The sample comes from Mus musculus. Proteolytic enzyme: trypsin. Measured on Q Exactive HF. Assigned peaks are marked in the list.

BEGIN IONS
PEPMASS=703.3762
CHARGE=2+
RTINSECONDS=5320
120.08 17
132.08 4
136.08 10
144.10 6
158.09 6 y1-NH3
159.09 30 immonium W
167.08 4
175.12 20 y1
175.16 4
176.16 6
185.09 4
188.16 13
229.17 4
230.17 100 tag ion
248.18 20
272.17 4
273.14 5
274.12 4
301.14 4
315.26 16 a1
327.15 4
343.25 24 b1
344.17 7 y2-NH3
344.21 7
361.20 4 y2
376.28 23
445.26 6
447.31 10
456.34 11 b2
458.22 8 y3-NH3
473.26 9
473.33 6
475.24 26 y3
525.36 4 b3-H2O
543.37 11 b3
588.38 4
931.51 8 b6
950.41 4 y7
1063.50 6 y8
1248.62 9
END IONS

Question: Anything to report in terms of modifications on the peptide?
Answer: Yes, list a TMT 6/10/11-plex tag on the N-terminus.

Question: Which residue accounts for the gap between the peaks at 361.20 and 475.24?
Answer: The interval measures 114.04 and matches asparagine (N), residue mass 114.04.

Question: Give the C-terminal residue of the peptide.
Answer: R, that is, arginine.

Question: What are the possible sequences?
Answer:
1. [TMT6plex]-LLSWSDNWR	99%

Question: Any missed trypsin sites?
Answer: No site was missed.

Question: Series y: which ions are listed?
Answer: y1, y2, y3, y7 and y8.

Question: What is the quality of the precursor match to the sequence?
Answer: By calculation the m/z is 703.3749, which means an error of +1.8 ppm.

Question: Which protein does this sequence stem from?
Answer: 5'(3')-deoxyribonucleotidase, cytosolic type (Nt5c, Q9JM14), residues 182 to 190.